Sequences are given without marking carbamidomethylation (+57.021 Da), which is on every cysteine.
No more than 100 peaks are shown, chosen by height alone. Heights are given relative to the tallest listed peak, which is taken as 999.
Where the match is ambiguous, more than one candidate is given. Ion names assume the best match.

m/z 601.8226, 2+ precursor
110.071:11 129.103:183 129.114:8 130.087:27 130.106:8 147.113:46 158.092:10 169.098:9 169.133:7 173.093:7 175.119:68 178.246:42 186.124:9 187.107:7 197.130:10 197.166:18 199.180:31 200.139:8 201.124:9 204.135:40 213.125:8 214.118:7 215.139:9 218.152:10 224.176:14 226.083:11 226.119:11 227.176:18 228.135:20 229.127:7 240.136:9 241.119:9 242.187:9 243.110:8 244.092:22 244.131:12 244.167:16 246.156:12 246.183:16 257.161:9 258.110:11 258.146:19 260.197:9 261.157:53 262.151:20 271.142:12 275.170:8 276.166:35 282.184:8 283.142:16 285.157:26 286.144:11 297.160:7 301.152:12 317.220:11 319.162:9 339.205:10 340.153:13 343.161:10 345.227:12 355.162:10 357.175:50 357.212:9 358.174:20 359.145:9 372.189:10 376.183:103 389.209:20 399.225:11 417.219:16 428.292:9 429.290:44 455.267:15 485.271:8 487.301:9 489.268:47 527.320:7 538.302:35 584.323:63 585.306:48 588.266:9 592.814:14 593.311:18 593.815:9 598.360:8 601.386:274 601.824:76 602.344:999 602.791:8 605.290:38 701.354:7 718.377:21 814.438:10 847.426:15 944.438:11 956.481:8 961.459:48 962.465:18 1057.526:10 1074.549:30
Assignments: 147.113 = y1, 275.170 = y2, 389.209 = y3, 605.290 = y5, 718.377 = y6, 847.426 = y7, 961.459 = y8, 1074.549 = y9, 242.187 = b2, 485.271 = b4, 598.360 = b5, 814.438 = b7, 129.103 = y1-18, 130.087 = y1-17, 257.161 = y2-18, 258.146 = y2-17, 372.189 = y3-17, 588.266 = y5-17, 701.354 = y6-17, 944.438 = y8-17, 1057.526 = y9-17, 224.176 = b2-18, 339.205 = b3-17, 592.814 = precursor-18(2+), 593.311 = precursor-17(2+), 601.824 = precursor(2+), 357.175 = int(LNE), 130.106 = y1-18 iso1, 593.815 = precursor-17(2+) iso1, 962.465 = y8 iso1
ID: KLNEISENQK - 0.50 or KINEISENQK - 0.50

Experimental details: The analysed material came from Moorella thermoacetica ATCC 39073. Proteolytic enzyme: trypsin. The instrument in this experiment was Orbitrap Fusion Lumos; ions were fragmented by HCD.